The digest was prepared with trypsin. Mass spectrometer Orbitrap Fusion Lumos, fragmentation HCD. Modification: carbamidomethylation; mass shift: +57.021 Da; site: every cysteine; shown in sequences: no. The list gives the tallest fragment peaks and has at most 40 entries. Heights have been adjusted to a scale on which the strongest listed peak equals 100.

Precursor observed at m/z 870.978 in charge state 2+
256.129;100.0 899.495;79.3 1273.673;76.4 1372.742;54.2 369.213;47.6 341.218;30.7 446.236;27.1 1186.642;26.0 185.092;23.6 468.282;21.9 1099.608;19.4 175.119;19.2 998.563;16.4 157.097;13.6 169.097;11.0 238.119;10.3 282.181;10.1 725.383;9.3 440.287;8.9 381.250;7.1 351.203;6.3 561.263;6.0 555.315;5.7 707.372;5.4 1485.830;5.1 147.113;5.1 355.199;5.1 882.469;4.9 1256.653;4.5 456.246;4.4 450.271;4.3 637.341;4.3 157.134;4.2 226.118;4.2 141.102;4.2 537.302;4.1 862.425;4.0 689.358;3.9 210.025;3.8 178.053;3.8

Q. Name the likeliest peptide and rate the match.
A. SPAIVSSTVPLKDAAER, firm, 99%

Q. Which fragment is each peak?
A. y1+ 175.119 | y4+ 446.236 | y5+ 561.263 | y6+ 689.358 | y8+ 899.495 | y9+ 998.563 | y10+ 1099.608 | y11+ 1186.642 | y12+ 1273.673 | y12++ 637.341 | y13+ 1372.742 | y14+ 1485.830 | b2+ 185.092 | b3+ 256.129 | b4+ 369.213 | b5+ 468.282 | b6+ 555.315 | y8-NH3+ 882.469 | y12-NH3+ 1256.653 | b3-H2O+ 238.119 | b4-H2O+ 351.203 | b5-H2O+ 450.271 | b6-H2O+ 537.302 | b8-H2O+ 725.383 | a2+ 157.097 | a4+ 341.218 | a5+ 440.287 | PA-CO internal 141.102 | PA internal 169.097 | PAI internal 282.181 | PAIV internal 381.250

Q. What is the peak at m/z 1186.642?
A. Peak m/z 1186.642 -> y11+: the last 11 residues (STVPLKDAAER), charge 1+.

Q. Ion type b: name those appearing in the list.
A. b2, b3, b4, b5 and b6.

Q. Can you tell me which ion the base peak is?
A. The peak at m/z 256.129 is b3+: the first 3 residues (SPA), charge 1+.